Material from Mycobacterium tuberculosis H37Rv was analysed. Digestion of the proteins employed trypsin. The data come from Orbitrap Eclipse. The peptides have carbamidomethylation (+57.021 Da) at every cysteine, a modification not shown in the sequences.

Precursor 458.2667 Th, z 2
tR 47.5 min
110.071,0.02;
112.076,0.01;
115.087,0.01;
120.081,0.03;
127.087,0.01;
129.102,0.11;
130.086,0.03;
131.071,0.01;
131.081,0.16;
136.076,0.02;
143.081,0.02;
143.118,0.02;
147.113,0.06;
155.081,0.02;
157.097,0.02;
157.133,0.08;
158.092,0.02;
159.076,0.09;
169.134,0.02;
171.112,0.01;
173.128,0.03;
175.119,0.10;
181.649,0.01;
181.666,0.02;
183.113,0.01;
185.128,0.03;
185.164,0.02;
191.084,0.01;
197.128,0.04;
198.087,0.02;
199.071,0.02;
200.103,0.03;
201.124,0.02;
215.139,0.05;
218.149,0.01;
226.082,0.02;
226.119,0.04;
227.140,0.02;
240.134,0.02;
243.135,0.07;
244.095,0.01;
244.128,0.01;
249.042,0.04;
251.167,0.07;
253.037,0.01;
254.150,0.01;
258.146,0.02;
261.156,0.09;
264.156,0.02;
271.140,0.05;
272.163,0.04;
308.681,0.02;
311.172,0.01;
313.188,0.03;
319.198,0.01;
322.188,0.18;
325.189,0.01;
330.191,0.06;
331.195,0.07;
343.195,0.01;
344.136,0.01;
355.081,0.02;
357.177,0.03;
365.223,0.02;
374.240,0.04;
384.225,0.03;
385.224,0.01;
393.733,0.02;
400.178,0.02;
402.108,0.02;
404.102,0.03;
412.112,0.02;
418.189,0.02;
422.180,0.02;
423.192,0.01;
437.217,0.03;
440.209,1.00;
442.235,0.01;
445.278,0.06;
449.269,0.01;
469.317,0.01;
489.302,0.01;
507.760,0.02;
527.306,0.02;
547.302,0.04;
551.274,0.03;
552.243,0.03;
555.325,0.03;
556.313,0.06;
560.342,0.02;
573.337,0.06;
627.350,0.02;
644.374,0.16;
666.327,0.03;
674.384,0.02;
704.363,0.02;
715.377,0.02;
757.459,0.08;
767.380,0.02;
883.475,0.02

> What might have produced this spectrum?
  SALAQALNK (confidence 99%)

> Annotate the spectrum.
y1-H2O 129.10, y1-NH3 130.09, a2 131.08, y1 147.11, b2 159.08, y2-NH3 244.13, b3-H2O 254.15, y2 261.16, int AQA 271.14, b3 272.16, int LAQ 313.19, b4-H2O 325.19, b4 343.20, y3 374.24, int ALAQ 384.23, y4 445.28, y5-NH3 556.31, y5 573.34, y6-NH3 627.35, y6 644.37, y7 757.46

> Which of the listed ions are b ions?
b2, b3 and b4.

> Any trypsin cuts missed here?
Count: 0.